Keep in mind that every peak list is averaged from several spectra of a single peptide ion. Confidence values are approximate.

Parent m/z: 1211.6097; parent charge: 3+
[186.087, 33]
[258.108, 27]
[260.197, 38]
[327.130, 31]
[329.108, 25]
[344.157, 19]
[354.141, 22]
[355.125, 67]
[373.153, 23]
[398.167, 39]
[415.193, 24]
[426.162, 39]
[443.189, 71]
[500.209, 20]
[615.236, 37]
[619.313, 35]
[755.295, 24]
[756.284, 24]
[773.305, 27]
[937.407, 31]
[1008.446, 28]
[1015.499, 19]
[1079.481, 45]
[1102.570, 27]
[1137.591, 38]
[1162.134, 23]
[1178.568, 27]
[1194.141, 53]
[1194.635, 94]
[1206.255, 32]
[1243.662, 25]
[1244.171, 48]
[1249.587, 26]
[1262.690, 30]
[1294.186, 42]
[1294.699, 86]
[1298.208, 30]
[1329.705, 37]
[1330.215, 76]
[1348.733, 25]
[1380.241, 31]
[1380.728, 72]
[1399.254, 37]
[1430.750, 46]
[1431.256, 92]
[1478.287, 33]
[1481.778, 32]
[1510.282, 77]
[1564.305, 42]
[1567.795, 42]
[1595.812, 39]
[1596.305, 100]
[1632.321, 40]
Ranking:
1. ANDAAGDGTTTATVLAQAIITEGLKAVAAGM[Oxidation]NPM[Oxidation]DLK 99%
Modified residues: oxidation on M31 and oxidation on M34
Elemental formula: C152H258N42O56S2
Backbone bonds with an ion: 18 of 36
Source protein: Chaperonin GroEL (groEL, P0A6F5)
Annotated peaks:
b2	186.087
internal DAA	258.108
y2	260.197
b4-H2O	354.141
b4-NH3	355.125
a5	415.193
b5-NH3	426.162
b5	443.189
b6	500.209
b7	615.236
y5	619.313
b9-H2O	755.295
b9-NH3	756.284
b9	773.305
y8	937.407
y9	1008.446
y10-CH4SO	1015.499
y10	1079.481
y22++	1137.591
y23-CH4SO++	1162.134
y11	1178.568
y23++	1194.141
y23++ isotope	1194.635
y24++	1243.662
y24++ isotope	1244.171
y12	1249.587
y25++	1294.186
y25++ isotope	1294.699
y26++	1329.705
y26++ isotope	1330.215
y27++	1380.241
y27++ isotope	1380.728
y28++	1430.750
y28++ isotope	1431.256
y32++	1595.812
y32++ isotope	1596.305

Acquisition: Sample origin: Escherichia coli. Precursors were fragmented using HCD.